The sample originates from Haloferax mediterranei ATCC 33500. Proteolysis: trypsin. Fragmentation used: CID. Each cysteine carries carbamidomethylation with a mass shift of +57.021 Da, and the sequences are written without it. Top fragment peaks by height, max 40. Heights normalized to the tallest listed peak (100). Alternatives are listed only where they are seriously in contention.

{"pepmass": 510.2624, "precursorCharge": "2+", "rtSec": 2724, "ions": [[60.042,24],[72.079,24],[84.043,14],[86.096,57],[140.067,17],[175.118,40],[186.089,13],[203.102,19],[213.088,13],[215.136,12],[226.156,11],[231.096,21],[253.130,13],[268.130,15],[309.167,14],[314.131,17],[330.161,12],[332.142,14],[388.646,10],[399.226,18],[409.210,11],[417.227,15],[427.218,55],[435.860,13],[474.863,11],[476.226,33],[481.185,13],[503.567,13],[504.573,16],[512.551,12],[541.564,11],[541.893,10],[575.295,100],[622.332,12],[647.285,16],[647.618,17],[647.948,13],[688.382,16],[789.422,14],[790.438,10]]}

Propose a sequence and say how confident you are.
{"ETTIVWDR": "very strong"}

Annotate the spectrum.
y(1) +R = 175.118, y(3) +WD = 476.226, y(4) +V = 575.295, y(5) +I = 688.382, y(6) +T = 789.422, b(2) +ET = 231.096, b(3) +T = 332.142, b(2)-H2O = 213.088, b(3)-H2O = 314.131, b(4)-H2O = 427.218, a(2) = 203.102, immonium V = 72.079, immonium E-H2O = 84.043, immonium L/I = 86.096

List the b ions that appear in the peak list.
b2 and b3.

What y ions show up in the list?
y1, y3, y4, y5 and y6.

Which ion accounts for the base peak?
What appears at m/z 575.295 is y(4), namely the last 4 residues (VWDR), charge 1+.

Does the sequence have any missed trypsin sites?
Zero.